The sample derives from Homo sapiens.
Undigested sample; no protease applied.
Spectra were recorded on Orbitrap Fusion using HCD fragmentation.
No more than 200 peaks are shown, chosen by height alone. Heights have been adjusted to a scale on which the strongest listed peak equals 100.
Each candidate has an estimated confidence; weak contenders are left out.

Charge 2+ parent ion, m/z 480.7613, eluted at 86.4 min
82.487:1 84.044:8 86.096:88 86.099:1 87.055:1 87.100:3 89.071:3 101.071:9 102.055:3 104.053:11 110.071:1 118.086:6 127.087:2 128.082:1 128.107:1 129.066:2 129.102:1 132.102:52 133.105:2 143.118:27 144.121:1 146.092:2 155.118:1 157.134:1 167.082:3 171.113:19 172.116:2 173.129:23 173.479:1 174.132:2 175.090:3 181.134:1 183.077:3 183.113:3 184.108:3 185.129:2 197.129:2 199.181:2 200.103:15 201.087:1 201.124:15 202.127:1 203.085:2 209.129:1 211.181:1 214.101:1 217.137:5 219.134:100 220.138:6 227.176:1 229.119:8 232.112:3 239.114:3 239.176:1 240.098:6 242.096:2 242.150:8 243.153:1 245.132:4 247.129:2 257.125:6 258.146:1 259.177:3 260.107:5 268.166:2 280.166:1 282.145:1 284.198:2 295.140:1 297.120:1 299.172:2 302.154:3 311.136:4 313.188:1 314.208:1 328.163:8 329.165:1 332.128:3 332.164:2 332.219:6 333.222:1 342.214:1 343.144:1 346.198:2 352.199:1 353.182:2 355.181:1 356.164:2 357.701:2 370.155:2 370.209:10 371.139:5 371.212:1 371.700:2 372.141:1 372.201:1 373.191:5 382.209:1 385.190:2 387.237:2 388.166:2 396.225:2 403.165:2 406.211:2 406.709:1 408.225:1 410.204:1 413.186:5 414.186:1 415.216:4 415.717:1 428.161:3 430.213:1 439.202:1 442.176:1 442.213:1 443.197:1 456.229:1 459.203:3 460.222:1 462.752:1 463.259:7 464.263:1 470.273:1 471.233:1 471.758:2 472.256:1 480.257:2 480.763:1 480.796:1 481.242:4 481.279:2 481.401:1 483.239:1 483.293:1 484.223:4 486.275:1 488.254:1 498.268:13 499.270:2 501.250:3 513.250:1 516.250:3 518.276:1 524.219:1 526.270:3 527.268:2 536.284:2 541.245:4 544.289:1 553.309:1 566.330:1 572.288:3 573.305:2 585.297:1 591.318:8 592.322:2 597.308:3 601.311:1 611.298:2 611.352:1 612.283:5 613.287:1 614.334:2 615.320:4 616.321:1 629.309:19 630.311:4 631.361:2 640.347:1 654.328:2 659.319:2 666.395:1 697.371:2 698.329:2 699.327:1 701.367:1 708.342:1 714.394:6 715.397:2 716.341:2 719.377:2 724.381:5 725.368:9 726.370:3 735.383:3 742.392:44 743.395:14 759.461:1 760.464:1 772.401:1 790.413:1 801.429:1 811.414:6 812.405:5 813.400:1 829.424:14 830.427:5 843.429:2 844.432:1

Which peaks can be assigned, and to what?
132.102	y1 +L
219.134	y2 +S
332.219	y3 +I
463.259	y4 +M
591.318	y5 +Q
719.377	y6 +Q
790.413	y7 +A
171.113	b2 +GL
242.150	b3 +A
370.209	b4 +Q
498.268	b5 +Q
629.309	b6 +M
742.392	b7 +I
829.424	b8 +S
201.124	y2-H2O
314.208	y3-H2O
573.305	y5-H2O
701.367	y6-H2O
772.401	y7-H2O
352.199	b4-H2O
353.182	b4-NH3
611.298	b6-H2O
612.283	b6-NH3
724.381	b7-H2O
725.368	b7-NH3
811.414	b8-H2O
812.405	b8-NH3
143.118	a2
342.214	a4
470.273	a5
601.311	a6
714.394	a7
801.429	a8
471.758	parent-H2O^2
480.763	parent^2
157.134	internal LA-CO
185.129	internal LA
200.103	internal AQ
217.137	internal MI-CO
232.112	internal QM-CO
245.132	internal MI
257.125	internal QQ
260.107	internal QM
313.188	internal LAQ
328.163	internal AQQ
332.164	internal MIS
373.191	internal QMI
388.166	internal QQM
459.203	internal AQQM
460.222	internal QMIS
501.250	internal QQMI
84.044	immonium Q-NH3
86.096	immonium L/I
101.071	immonium Q
104.053	immonium M
87.100	immonium L/I iso1
133.105	y1 iso1
144.121	a2 iso1
172.116	b2 iso1
202.127	y2-H2O iso1
220.138	y2 iso1
243.153	b3 iso1
329.165	internal AQQ iso1
333.222	y3 iso1
371.212	b4 iso1
464.263	y4 iso1
472.256	parent-H2O^2 iso1
499.270	b5 iso1
592.322	y5 iso1
613.287	b6-NH3 iso1
630.311	b6 iso1
715.397	a7 iso1
726.370	b7-NH3 iso1
743.395	b7 iso1
830.427	b8 iso1

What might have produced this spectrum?
GLAQQMISL
Certainty: confident, 99%

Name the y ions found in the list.
y1, y2, y3, y4, y5, y6 and y7.

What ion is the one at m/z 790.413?
The annotation at m/z 790.413 is y7, which stands for the last 7 residues (AQQMISL), charge 1+.

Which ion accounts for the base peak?
At m/z 219.134: y2, corresponding to the last 2 residues (SL), charge 1+.

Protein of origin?
DNA repair protein RAD51 homolog 3 (RAD51C, O43502), residues 264 to 272.